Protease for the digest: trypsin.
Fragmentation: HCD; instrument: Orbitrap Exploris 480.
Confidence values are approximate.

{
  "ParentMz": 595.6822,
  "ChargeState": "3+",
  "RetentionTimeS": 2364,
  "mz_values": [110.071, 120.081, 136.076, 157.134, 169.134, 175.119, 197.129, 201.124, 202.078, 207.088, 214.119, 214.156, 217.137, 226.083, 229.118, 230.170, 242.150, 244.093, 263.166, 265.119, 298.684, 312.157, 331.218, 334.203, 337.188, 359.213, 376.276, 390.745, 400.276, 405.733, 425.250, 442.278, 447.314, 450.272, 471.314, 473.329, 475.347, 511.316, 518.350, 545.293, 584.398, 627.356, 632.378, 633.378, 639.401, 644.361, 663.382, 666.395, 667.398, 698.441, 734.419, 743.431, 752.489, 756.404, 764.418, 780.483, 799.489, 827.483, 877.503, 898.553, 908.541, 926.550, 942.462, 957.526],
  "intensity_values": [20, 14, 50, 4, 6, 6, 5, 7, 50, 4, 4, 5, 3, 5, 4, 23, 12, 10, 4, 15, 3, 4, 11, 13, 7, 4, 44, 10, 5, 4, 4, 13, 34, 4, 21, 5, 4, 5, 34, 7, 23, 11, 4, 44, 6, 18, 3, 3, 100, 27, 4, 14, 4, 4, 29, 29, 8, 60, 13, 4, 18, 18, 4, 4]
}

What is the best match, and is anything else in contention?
{"[TMT6plex]-TPPAAIQLMDAAK[TMT6plex]": "99%"}

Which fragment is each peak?
376.276  y1
447.314  y2
518.350  y3
633.378  y4
764.418  y5
877.503  y6
331.218  b1
667.398  b5
780.483  b6
908.541  b7
400.276  a2
639.401  a5
752.489  a6
337.188  PPAA internal
450.272  PPAAI internal
230.170  intact tag